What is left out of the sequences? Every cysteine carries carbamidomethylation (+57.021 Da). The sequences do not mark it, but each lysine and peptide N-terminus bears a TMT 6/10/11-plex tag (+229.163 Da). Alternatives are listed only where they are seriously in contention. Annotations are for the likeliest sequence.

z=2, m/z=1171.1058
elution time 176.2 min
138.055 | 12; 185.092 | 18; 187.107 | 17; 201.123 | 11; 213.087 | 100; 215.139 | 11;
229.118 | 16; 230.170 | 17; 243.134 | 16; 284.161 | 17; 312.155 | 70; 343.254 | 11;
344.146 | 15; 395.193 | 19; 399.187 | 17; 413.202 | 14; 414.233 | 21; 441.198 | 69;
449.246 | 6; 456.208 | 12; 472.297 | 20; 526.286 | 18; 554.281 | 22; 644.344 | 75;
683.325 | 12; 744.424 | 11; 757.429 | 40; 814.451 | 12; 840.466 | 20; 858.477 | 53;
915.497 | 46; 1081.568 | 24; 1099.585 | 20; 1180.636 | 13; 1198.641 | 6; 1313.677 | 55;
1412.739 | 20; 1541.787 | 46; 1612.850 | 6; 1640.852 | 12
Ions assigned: 343.254 -> b1 +L | 472.297 -> b2 +E | 644.344 -> b4 +GD | 757.429 -> b5 +L | 858.477 -> b6 +T | 915.497 -> b7 +G | 1099.585 -> b9 +PS | 1198.641 -> b10 +V | 1313.677 -> b11 +D | 1412.739 -> b12 +V | 1541.787 -> b13 +E | 1640.852 -> b14 +V | 243.134 -> y2-H2O | 683.325 -> y6-H2O | 840.466 -> b6-H2O | 1081.568 -> b9-H2O | 1180.636 -> b10-H2O | 1612.850 -> a14 | 185.092 -> PS internal | 187.107 -> SV internal | 201.123 -> DL-CO internal | 213.087 -> PD internal | 215.139 -> LT internal | 229.118 -> DL internal | 284.161 -> PSV internal | 312.155 -> VPD internal | 344.146 -> DVE internal | 399.187 -> PSVD internal | 441.198 -> EVPD internal | 554.281 -> PDVEL internal | 230.170 -> whole tag
Plausible peptides:
1. LEGDLTGPSVDVEVPDVELE: probable
Formula: C99[13C]4H166N21[15N]O39 | Precursor error: +7.8 ppm | Species: Homo sapiens | Measured neutral mass: 2340.197 Da | Order taken from the database: G3-D4, P8-S9, P15-E20

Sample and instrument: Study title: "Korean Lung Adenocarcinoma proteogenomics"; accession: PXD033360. Species sampled: Homo sapiens. Enzyme used for proteolysis: trypsin. These are HCD spectra acquired on Q Exactive.